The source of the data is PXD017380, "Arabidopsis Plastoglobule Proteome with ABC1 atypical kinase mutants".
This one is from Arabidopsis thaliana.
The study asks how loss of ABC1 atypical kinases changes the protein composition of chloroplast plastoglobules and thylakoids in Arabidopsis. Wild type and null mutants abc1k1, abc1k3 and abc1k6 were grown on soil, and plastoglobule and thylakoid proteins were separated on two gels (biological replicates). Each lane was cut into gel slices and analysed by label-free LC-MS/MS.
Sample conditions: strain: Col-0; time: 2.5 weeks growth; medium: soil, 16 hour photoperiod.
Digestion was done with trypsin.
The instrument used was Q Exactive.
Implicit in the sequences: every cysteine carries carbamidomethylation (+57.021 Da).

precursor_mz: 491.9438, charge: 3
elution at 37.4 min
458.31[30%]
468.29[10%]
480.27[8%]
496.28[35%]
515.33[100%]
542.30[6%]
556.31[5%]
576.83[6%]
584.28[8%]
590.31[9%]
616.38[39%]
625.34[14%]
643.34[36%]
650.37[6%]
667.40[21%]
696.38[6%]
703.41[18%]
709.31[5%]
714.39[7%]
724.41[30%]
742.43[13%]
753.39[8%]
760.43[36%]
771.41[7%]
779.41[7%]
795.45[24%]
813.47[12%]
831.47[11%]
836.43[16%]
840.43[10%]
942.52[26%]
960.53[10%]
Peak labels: {"458.31": "y4", "515.33": "y5 +G", "616.38": "y6 +T", "703.41": "y7 +S", "760.43": "y8 +G", "831.47": "y9 +A", "496.28": "b5", "643.34": "b6 +F", "714.39": "b7 +A", "771.41": "b8 +G", "742.43": "y8-H2O", "813.47": "y9-H2O", "960.53": "y10-H2O", "625.34": "b6-H2O", "696.38": "b7-H2O", "753.39": "b8-H2O", "840.43": "b9-H2O", "542.30": "internal-PSPIF"}
Proposed peptides:
  TPSPIFAGSTGGLLR	99%
Elemental formula: C66H108N18O20; Calculated mass: 1472.7987 Da; Share of listed intensity explained: 69%; Backbone bonds with an ion: 7 of 14; Peptide ends: one end was not made by the enzyme